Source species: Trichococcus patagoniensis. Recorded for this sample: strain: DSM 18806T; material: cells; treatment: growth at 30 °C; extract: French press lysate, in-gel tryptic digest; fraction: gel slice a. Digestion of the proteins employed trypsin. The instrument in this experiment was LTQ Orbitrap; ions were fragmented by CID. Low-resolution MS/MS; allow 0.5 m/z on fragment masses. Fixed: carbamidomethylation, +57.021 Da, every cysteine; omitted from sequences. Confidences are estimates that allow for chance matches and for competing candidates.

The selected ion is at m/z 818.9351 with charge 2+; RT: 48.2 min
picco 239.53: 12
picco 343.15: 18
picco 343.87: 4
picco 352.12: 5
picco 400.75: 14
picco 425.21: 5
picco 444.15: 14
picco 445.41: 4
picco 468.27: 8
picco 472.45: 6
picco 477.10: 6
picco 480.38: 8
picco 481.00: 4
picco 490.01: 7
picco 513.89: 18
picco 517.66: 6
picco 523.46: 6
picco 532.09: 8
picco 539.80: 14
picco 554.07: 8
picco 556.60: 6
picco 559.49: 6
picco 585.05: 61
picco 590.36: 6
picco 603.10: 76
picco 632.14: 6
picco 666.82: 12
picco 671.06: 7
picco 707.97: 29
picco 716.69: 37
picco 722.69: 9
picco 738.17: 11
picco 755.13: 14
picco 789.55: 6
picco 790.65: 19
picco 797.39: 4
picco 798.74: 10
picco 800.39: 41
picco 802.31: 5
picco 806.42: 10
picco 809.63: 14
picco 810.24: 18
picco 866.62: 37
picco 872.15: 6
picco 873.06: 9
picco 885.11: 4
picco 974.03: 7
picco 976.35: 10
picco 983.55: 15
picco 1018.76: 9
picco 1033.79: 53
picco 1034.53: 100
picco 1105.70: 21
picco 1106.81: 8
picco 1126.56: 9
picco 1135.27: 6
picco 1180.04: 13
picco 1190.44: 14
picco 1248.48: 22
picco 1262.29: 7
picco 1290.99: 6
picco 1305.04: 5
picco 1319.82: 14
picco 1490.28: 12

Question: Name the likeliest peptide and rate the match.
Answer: GFIATLPFELTDGQK, probability 0.99

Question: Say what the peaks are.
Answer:
490.01,b5+
517.66,y9++
603.10,b6+
707.97,y13-H2O++
716.69,y13++
790.65,y14++
809.63,p-H2O++
976.35,b9+
1034.53,y9+
1190.44,b11+
1248.48,y11+
1319.82,y12+

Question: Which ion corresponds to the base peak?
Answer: Ion y9+ is the peak at m/z 1034.53: the last 9 residues (PFELTDGQK), charge 1+.

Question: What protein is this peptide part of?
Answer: ATP-dependent DNA helicase RecG (C8U37_12627, A0A2T5IAG6), residues 253 to 267.

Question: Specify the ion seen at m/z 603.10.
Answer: The ion b6+ gives the peak at m/z 603.10; it corresponds to the first 6 residues (GFIATL), charge 1+.